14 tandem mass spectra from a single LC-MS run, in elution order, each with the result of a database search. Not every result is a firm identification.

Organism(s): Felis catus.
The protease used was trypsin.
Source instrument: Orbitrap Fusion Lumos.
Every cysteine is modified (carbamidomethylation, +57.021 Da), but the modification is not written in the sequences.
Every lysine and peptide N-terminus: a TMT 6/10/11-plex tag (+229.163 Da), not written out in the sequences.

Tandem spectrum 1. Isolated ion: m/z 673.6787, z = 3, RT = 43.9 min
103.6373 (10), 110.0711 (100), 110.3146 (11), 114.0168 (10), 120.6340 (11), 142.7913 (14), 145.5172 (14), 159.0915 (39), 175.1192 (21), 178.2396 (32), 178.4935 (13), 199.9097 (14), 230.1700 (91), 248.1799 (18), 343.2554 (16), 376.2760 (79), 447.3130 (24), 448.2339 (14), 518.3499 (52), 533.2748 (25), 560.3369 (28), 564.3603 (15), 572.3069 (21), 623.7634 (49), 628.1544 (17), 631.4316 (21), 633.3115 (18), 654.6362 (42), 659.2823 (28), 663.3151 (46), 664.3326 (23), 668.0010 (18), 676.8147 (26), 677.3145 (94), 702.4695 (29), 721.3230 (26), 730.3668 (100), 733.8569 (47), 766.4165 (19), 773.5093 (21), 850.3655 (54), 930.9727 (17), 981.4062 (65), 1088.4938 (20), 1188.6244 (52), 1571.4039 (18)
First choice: ACMEEMHQAAIAAK
Certainty: firm
Modified residues: only the fixed ones
Bonds covered: 9 of 13
Annotated peaks: 110.0711: immonium H, 230.1700: cleaved tag, 376.2760: y1+, 447.3130: y2+, 518.3499: y3+, 623.7634: b8++, 631.4316: y4+, 659.2823: b9++, 668.0010: precursor-NH3+++, 702.4695: y5+, 721.3230: b4+, 773.5093: y6+, 850.3655: b5+, 981.4062: b6+

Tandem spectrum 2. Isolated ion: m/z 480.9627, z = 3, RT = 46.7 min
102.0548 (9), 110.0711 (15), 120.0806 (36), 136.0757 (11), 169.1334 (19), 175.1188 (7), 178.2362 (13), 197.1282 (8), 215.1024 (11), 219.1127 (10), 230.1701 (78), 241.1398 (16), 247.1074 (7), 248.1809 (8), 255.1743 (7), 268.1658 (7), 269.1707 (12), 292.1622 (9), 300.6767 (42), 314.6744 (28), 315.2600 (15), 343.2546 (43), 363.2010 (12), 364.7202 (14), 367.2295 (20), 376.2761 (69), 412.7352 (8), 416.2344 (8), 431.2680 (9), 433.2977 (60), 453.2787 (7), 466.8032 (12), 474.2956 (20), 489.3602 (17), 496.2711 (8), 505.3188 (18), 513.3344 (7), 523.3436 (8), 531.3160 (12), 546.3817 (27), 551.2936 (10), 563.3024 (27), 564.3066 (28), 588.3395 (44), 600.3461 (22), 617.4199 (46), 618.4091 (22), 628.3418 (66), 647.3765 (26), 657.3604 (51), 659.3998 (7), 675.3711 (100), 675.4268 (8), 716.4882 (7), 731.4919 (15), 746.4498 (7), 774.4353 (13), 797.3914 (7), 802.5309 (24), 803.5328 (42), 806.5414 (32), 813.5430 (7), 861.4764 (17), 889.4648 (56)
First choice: HNFPVALGK
Certainty: firm
Modified residues: only the fixed ones
Bonds covered: 8 of 8
Annotated peaks: 110.0711: immonium H, 120.0806: immonium F, 230.1701: cleaved tag, 241.1398: b2++, 268.1658: internal PVA, 314.6744: b3++, 363.2010: b4++, 367.2295: b1+, 376.2761: y1+, 412.7352: b5++, 433.2977: y2+, 453.2787: a2+, 546.3817: y3+, 600.3461: a3+, 617.4199: y4+, 628.3418: b3+, 716.4882: y5+, 813.5430: y6+

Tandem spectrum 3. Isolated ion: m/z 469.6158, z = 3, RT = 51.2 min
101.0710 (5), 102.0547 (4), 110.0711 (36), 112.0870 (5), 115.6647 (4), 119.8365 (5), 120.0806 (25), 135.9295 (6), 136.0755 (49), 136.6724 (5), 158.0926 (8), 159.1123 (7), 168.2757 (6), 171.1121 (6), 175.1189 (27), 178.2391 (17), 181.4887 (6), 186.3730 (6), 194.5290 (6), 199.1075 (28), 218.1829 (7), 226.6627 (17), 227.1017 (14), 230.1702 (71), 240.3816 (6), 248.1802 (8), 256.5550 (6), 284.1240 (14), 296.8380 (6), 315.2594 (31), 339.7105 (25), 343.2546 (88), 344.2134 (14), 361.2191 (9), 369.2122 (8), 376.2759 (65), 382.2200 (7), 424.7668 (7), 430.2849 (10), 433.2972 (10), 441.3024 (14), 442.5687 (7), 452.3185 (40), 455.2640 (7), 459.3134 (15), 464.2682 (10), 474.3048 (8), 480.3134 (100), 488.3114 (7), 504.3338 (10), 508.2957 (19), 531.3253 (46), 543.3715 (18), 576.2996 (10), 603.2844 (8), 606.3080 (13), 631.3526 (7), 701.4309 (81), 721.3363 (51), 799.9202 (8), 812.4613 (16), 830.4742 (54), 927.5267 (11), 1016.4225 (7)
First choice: LHPEGLGLSVR
Certainty: firm
Modified residues: only the fixed ones
Bonds covered: 9 of 10
Annotated peaks: 102.0547: immonium E, 110.0711: immonium H, 112.0870: immonium R-NH3, 158.0926: y1-NH3+, 171.1121: internal GL, 175.1189: y1+, 199.1075: internal PE-CO, 227.1017: internal PE, 230.1702: cleaved tag, 284.1240: internal PEG, 315.2594: a1+, 343.2546: b1+, 361.2191: y3+, 382.2200: b5++, 452.3185: a2+, 455.2640: y9-H2O++, 464.2682: y9++, 474.3048: y4+, 480.3134: b2+, 531.3253: y5+, 701.4309: y7+, 812.4613: y8-H2O+, 830.4742: y8+, 927.5267: y9+

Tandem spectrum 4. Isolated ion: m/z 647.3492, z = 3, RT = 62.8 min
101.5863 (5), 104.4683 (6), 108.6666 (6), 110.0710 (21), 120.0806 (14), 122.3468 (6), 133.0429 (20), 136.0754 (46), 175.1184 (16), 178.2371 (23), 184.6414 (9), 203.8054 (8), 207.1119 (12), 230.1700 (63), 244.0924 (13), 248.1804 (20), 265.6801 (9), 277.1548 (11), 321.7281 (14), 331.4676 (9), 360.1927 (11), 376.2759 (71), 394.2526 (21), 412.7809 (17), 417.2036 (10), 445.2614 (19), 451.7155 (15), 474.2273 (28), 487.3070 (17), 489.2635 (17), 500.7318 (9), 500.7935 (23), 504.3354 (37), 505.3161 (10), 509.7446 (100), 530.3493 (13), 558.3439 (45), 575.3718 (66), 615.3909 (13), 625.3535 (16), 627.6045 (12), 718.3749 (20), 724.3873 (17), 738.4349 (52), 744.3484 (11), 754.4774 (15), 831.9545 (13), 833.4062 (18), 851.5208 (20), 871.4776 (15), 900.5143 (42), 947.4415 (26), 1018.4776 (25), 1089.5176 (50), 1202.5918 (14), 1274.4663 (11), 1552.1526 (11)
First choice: SQICDNAALYAQK
Certainty: firm
Modified residues: only the fixed ones
Bonds covered: 11 of 12
Annotated peaks: 133.0429: immonium C(cam), 136.0754: immonium Y, 230.1700: cleaved tag, 277.1548: internal LY, 376.2759: y1+, 445.2614: b2+, 487.3070: y2-NH3+, 504.3354: y2+, 530.3493: a3+, 558.3439: b3+, 575.3718: y3+, 718.3749: b4+, 738.4349: y4+, 833.4062: b5+, 851.5208: y5+, 947.4415: b6+, 1018.4776: b7+, 1089.5176: b8+, 1202.5918: b9+

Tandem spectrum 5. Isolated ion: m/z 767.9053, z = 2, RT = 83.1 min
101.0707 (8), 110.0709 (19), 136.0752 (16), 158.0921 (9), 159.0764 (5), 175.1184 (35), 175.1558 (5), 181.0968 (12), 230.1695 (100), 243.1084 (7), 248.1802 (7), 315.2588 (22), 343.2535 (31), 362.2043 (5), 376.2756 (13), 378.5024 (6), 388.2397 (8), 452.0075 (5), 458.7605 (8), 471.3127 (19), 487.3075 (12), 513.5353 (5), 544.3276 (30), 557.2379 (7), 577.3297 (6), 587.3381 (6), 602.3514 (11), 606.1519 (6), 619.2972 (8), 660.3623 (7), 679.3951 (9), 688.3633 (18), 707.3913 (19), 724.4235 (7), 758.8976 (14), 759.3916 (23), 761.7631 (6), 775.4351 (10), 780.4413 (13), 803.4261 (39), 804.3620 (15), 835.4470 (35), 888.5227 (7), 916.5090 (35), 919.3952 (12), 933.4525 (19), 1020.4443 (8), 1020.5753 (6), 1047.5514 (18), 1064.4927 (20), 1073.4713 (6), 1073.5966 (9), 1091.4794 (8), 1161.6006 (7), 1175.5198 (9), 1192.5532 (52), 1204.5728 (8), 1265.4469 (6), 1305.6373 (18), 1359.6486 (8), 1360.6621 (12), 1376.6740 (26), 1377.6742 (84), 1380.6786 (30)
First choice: IQMSNLMNQAR
Certainty: firm
Modified residues: only the fixed ones
Bonds covered: 8 of 10
Annotated peaks: 101.0707: immonium Q, 158.0921: y1-NH3+, 175.1184: y1+, 230.1695: cleaved tag, 315.2588: a1+, 343.2535: b1+, 471.3127: b2+, 602.3514: b3+, 619.2972: y5+, 758.8976: precursor-H2O++, 759.3916: precursor-NH3++, 775.4351: a5+, 803.4261: b5+, 916.5090: b6+, 933.4525: y8+, 1047.5514: b7+, 1064.4927: y9+, 1161.6006: b8+, 1175.5198: y10-NH3+, 1192.5532: y10+

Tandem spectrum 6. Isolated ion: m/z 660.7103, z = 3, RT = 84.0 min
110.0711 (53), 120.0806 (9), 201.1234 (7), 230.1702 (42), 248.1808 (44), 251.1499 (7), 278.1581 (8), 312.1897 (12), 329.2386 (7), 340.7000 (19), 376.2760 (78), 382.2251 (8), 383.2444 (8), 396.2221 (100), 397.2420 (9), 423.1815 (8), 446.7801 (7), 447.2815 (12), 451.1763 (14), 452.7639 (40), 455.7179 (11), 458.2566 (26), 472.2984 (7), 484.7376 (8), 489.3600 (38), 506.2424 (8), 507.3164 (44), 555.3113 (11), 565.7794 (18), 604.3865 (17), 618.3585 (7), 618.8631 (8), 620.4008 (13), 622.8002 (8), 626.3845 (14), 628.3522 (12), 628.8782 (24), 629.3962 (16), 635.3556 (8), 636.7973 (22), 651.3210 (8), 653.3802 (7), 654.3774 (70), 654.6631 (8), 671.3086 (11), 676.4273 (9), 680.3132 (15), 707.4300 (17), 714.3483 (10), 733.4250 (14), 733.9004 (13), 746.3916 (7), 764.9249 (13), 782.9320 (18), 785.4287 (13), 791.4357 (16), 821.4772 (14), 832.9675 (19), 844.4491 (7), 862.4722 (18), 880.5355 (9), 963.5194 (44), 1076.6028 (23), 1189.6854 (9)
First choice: NNPVHLITEEDLK
Certainty: firm
Modified residues: only the fixed ones
Bonds covered: 11 of 12
Annotated peaks: 110.0711: immonium H, 230.1702: cleaved tag, 251.1499: internal HL, 376.2760: y1+, 396.2221: b5++, 452.7639: b6++, 458.2566: b2+, 489.3600: y2+, 555.3113: b3+, 604.3865: y3+, 626.3845: a4+, 654.3774: b4+, 733.4250: y4+, 746.3916: b11++, 791.4357: b5+, 862.4722: y5+, 963.5194: y6+, 1076.6028: y7+, 1189.6854: y8+

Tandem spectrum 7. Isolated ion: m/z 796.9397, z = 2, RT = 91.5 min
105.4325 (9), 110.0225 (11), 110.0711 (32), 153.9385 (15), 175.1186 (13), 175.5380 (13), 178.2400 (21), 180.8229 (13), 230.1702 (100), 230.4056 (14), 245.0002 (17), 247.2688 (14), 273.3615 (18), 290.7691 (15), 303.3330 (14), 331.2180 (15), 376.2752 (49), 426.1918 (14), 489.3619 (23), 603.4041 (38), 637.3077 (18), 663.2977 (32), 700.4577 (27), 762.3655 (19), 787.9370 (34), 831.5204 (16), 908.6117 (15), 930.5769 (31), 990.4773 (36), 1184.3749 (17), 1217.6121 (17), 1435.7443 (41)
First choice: TCGDVLDNLK
Certainty: firm
Modified residues: only the fixed ones
Bonds covered: 6 of 9
Annotated peaks: 230.1702: cleaved tag, 331.2180: b1+, 376.2752: y1+, 489.3619: y2+, 603.4041: y3+, 663.2977: b4+, 762.3655: b5+, 787.9370: precursor-H2O++, 831.5204: y5+, 930.5769: y6+, 990.4773: b7+, 1217.6121: b9+

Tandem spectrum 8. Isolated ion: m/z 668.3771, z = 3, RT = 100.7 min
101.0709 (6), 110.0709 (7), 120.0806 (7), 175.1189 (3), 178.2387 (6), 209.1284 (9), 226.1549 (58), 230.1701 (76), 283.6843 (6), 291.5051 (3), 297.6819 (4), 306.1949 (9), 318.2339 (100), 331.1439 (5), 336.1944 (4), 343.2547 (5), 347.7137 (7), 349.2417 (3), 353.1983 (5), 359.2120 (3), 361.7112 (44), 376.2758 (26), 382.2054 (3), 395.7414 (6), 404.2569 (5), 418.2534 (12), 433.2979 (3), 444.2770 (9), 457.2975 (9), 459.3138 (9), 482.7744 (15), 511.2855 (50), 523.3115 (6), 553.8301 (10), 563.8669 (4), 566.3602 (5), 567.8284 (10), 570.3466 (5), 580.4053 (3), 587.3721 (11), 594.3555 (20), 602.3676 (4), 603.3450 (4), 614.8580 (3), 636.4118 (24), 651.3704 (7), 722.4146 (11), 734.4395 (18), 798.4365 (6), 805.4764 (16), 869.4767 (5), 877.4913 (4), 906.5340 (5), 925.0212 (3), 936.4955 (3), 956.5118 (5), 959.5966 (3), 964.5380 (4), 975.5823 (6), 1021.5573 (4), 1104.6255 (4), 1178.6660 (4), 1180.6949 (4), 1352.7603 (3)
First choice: LNHQLEGLAFQM(+15.99)K
Certainty: firm
Modified residues: oxidation on M12
Bonds covered: 12 of 12
Annotated peaks: 101.0709: immonium Q, 110.0709: immonium H, 120.0806: immonium F, 230.1701: cleaved tag, 297.6819: b3++, 343.2547: b1+, 353.1983: b4-NH3++, 361.7112: b4++, 376.2758: y1+, 418.2534: b5++, 457.2975: b2+, 459.3138: y2-CH4SO+, 482.7744: b6++, 511.2855: b7++, 523.3115: y2+, 566.3602: a3+, 567.8284: b8++, 587.3721: y3-CH4SO+, 594.3555: b3+, 603.3450: b9++, 651.3704: y3+, 722.4146: b4+, 734.4395: y4-CH4SO+, 798.4365: y4+, 805.4764: y5-CH4SO+, 869.4767: y5+, 964.5380: b6+, 975.5823: y7-CH4SO+, 1021.5573: b7+, 1104.6255: y8-CH4SO+, 1352.7603: b10+

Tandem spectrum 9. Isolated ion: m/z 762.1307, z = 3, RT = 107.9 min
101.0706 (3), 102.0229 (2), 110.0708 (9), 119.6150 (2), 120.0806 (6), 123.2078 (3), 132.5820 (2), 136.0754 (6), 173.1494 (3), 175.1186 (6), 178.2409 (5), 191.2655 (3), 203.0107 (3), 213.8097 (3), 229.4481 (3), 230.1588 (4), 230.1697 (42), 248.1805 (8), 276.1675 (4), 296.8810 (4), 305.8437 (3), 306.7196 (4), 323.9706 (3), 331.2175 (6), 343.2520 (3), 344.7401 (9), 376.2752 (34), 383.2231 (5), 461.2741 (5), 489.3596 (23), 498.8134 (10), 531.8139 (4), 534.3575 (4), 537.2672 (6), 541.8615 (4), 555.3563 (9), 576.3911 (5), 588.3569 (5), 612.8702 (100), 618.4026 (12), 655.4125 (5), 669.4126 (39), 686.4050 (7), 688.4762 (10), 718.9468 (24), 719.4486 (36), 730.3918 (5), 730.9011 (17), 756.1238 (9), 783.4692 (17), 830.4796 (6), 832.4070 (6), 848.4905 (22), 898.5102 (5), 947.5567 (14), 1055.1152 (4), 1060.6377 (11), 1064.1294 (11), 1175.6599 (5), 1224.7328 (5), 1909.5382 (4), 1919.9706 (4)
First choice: TKPPNLDLVETEIK
Certainty: firm
Modified residues: only the fixed ones
Bonds covered: 11 of 13
Annotated peaks: 230.1697: cleaved tag, 331.2175: b1+, 344.7401: b2++, 376.2752: y1+, 489.3596: y2+, 498.8134: b5++, 537.2672: internal PPNLD, 555.3563: b6++, 612.8702: b7++, 618.4026: y3+, 669.4126: b8++, 688.4762: b2+, 718.9468: b9++, 719.4486: y4+, 756.1238: precursor-H2O+++, 783.4692: b10++, 830.4796: y5-H2O+, 848.4905: y5+, 898.5102: b12++, 947.5567: y6+, 1060.6377: y7+, 1175.6599: y8+, 1224.7328: b7+

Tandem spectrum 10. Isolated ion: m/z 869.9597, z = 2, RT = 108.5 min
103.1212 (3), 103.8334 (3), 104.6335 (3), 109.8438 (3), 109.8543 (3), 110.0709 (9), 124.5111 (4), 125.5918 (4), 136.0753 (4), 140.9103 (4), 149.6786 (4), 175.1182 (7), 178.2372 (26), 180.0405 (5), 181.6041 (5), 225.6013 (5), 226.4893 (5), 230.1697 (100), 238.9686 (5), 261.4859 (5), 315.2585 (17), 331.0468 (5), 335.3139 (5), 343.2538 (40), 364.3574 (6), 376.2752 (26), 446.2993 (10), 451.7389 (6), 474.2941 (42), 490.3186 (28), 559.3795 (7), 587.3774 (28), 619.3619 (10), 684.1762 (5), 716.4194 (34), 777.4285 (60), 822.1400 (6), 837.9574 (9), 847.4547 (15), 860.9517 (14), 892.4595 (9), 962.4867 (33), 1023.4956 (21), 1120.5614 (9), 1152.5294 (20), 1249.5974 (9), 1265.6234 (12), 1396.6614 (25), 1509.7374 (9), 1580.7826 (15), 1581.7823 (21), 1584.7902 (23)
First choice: LMIEMDGTENK
Certainty: firm
Modified residues: only the fixed ones
Bonds covered: 9 of 10
Annotated peaks: 230.1697: cleaved tag, 315.2585: a1+, 343.2538: b1+, 376.2752: y1+, 446.2993: a2+, 474.2941: b2+, 490.3186: y2+, 559.3795: a3+, 587.3774: b3+, 619.3619: y3+, 716.4194: b4+, 777.4285: y5+, 847.4547: b5+, 860.9517: precursor-H2O++, 892.4595: y6+, 962.4867: b6+, 1023.4956: y7+, 1120.5614: b8+, 1152.5294: y8+, 1249.5974: b9+, 1265.6234: y9+, 1396.6614: y10+

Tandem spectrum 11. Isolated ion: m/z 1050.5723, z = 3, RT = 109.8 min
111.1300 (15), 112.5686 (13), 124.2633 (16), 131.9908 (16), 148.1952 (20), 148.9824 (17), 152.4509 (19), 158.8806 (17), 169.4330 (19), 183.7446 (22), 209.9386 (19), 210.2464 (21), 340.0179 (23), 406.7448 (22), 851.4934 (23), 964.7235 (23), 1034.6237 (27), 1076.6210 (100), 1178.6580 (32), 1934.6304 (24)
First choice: HELLLGAAGSGPGAGQQQTAPGALLQAGPPR
Certainty: tentative
Annotated peaks: 851.4934: y8+, 1034.6237: b8+, 1076.6210: y11+, 1178.6580: b10+

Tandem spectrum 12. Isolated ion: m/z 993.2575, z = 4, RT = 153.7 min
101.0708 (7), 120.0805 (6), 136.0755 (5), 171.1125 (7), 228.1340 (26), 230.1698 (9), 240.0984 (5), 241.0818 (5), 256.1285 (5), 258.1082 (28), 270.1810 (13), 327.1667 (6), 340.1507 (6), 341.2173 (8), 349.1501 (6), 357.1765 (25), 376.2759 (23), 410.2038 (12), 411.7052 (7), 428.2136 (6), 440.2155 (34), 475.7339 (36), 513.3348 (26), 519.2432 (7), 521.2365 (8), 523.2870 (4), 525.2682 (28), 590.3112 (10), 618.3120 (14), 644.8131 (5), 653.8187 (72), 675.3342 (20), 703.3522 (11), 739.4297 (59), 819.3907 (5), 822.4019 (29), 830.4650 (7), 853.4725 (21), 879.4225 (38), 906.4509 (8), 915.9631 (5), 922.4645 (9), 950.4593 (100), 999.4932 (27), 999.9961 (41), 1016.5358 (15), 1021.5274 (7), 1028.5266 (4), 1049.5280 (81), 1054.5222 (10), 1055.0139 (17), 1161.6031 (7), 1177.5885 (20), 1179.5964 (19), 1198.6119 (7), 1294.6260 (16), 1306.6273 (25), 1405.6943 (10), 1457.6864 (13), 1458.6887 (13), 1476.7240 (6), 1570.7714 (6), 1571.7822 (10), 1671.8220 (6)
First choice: ECVGFGAVQEVAVGLVQPASATLYDYYNPEHK
Certainty: firm
Modified residues: only the fixed ones
Bonds covered: 22 of 31
Annotated peaks: 101.0708: immonium Q, 120.0805: immonium F, 136.0755: immonium Y, 171.1125: internal AV, 228.1340: internal VQ, 230.1698: cleaved tag, 240.0984: internal QE-H2O, 256.1285: internal PAS, 258.1082: internal QE, 270.1810: internal VAV, 327.1667: internal PASA, 341.2173: internal LVQ, 357.1765: internal VQE, 376.2759: y1+, 428.2136: internal AVQE, 513.3348: y2+, 519.2432: b2+, 618.3120: b3+, 675.3342: b4+, 739.4297: y4+, 822.4019: b5+, 853.4725: y5+, 879.4225: b6+, 906.4509: y13-H2O++, 922.4645: a7+, 950.4593: b7+, 999.4932: y15++, 999.9961: y15++ isotope, 1016.5358: y6+, 1021.5274: a8+, 1049.5280: b8+, 1054.5222: y16-H2O++, 1055.0139: y16-NH3++, 1177.5885: b9+, 1179.5964: y7+, 1294.6260: y8+, 1306.6273: b10+, 1405.6943: b11+, 1457.6864: y9+, 1458.6887: y9+ isotope, 1476.7240: b12+, 1570.7714: y10+, 1571.7822: y10+ isotope, 1671.8220: y11+

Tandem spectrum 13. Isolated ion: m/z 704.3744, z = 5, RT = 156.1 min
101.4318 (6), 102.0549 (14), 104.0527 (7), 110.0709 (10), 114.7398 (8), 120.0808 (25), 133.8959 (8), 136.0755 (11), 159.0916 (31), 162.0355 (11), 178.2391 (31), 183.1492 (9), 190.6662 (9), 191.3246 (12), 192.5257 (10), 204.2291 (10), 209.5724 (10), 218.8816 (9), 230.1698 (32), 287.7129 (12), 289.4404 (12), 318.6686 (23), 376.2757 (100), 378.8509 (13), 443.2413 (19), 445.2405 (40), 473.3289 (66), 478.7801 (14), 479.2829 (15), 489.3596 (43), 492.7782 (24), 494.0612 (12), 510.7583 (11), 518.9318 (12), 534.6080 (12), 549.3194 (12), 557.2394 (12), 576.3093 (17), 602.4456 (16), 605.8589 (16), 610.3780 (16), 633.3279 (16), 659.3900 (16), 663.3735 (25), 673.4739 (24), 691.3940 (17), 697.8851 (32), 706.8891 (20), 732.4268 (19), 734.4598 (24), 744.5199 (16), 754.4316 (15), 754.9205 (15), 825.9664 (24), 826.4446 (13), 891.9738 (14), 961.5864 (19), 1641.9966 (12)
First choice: NVTFHGVLLDSLM(+15.99)DEGGNSWQEVAALLK
Certainty: good
Modified residues: oxidation on M13
Bonds covered: 12 of 27
Annotated peaks: 102.0549: immonium E, 104.0527: immonium M, 110.0709: immonium H, 120.0808: immonium F, 159.0916: immonium W, 230.1698: cleaved tag, 376.2757: y1+, 443.2413: b6++, 489.3596: y2+, 492.7782: b7++, 549.3194: b8++, 602.4456: y3+, 605.8589: b9++, 663.3735: b10++, 673.4739: y4+, 691.3940: b4+, 697.8851: b11-H2O++, 706.8891: b11++, 744.5199: y5+, 754.4316: b12-H2O++, 754.9205: b12-NH3++

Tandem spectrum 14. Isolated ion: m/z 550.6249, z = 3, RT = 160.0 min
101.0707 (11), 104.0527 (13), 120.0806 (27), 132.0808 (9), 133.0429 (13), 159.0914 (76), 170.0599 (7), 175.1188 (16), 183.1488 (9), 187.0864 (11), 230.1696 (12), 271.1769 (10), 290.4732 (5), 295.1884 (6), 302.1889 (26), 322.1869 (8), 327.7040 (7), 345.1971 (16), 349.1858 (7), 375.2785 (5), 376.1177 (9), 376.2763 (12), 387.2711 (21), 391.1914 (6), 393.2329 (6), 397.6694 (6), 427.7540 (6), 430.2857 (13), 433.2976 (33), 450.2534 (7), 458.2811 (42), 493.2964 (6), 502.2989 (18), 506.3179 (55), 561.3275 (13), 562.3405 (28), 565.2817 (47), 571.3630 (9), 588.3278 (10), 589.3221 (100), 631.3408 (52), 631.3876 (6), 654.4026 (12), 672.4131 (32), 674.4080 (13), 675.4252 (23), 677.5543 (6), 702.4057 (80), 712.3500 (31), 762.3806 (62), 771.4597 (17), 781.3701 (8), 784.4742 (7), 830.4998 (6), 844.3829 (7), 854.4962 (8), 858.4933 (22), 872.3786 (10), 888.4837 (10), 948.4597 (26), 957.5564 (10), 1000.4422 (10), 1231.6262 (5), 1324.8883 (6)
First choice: DLMLWMEDVIR
Certainty: firm
Modified residues: only the fixed ones
Bonds covered: 9 of 10
Annotated peaks: 104.0527: immonium M, 159.0914: immonium W, 175.1188: y1+, 230.1696: cleaved tag, 271.1769: y2-NH3+, 345.1971: b1+, 376.1177: internal MED, 387.2711: y3+, 430.2857: a2+, 458.2811: b2+, 502.2989: y4+, 561.3275: a3+, 589.3221: b3+, 631.3408: y5+, 674.4080: a4+, 702.4057: b4+, 762.3806: y6+, 888.4837: b5+, 948.4597: y7+